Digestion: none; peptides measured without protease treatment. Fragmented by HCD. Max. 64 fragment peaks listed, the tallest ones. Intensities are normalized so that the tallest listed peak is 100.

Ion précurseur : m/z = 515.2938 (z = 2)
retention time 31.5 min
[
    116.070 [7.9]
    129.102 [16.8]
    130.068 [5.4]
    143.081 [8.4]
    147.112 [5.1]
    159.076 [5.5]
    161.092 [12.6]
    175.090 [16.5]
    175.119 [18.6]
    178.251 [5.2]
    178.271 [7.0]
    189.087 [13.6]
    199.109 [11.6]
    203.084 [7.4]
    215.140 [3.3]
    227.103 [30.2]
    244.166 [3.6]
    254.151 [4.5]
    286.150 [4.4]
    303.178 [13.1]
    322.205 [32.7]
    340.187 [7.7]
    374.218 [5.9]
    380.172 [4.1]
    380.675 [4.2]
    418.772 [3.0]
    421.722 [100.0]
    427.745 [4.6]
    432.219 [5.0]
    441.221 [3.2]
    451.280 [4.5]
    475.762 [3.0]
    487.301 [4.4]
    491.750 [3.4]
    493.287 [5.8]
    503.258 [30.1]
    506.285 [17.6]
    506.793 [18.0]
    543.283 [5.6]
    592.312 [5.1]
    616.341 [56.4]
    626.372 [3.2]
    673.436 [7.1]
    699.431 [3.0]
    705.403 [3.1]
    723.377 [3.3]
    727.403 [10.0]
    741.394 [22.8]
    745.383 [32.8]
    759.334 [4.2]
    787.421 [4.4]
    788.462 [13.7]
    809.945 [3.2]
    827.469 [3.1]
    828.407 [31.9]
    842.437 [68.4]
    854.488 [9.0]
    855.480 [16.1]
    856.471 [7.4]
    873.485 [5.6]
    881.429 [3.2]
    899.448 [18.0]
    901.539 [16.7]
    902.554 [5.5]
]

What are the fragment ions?
616.341 is y5; 745.383 is y6; 175.119 is y1; 506.285 is precursor-H2O++; 855.480 is b7; 303.178 is y2; 727.403 is b6; 374.218 is y3; 543.283 is b4; 286.150 is y2-NH3; 487.301 is y4; 827.469 is a7

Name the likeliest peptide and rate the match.
KREELAQR
Est. probability: 95%
Alternatives: none

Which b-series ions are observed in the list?
b4, b6 and b7.